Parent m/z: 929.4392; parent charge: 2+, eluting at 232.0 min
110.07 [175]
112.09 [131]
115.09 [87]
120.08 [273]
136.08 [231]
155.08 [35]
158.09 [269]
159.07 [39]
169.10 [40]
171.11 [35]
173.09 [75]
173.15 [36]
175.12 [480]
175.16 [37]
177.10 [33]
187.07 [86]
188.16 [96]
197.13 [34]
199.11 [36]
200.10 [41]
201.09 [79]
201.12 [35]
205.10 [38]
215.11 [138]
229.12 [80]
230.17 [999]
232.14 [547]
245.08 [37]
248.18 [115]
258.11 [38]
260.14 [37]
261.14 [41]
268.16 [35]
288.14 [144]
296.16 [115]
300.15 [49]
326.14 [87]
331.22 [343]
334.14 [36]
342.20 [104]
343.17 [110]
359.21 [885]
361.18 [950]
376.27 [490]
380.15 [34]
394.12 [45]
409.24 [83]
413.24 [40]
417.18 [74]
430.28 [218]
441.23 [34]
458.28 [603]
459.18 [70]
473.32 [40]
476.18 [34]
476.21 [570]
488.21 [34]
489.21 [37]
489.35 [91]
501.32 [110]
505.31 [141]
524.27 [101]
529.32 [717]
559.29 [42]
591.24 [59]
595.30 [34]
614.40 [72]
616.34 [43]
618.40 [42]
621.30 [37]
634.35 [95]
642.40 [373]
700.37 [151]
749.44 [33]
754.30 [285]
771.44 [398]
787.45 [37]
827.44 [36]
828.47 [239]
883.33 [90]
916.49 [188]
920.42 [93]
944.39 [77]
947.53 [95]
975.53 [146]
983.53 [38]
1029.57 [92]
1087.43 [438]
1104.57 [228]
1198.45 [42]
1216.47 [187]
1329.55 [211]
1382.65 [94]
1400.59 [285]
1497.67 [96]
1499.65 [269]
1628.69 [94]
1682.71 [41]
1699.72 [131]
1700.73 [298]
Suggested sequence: (+229.16)-EVALEGFEYDDEGR - 0.99
Calculated monoisotopic mass: 1856.8631 Da; Intensity explained: 73%; Cleavages seen: 13 of 13; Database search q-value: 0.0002
Assignments: 112.09 -> imm R-NH3, 120.08 -> imm F, 136.08 -> imm Y, 158.09 -> y1-NH3, 159.07 -> int(EG-CO), 171.11 -> int(VA), 175.12 -> y1, 177.10 -> int(GF-CO), 187.07 -> int(EG), 205.10 -> int(GF), 215.11 -> y2-NH3, 230.17 -> whole tag, 232.14 -> y2, 245.08 -> int(DE), 300.15 -> int(LEG), 331.22 -> a1, 334.14 -> int(EGF), 343.17 -> y3-H2O, 359.21 -> b1, 361.18 -> y3, 394.12 -> int(YDD), 413.24 -> int(VALE), 430.28 -> a2, 458.28 -> b2, 459.18 -> y4-NH3, 476.21 -> y4, 501.32 -> a3, 529.32 -> b3, 591.24 -> y5, 614.40 -> a4, 642.40 -> b4, 754.30 -> y6, 771.44 -> b5, 828.47 -> b6, 883.33 -> y7, 920.42 -> prec-H2O 2+, 947.53 -> a7, 975.53 -> b7, 1087.43 -> y9, 1104.57 -> b8, 1198.45 -> y10-H2O, 1216.47 -> y10, 1329.55 -> y11, 1382.65 -> b10, 1400.59 -> y12, 1499.65 -> y13

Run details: The sample was prepared from Chlamydomonas reinhardtii. Sample details: method: TMT 6-plex, Q Exactive Plus. The protease used was trypsin. The method of fragmentation was HCD.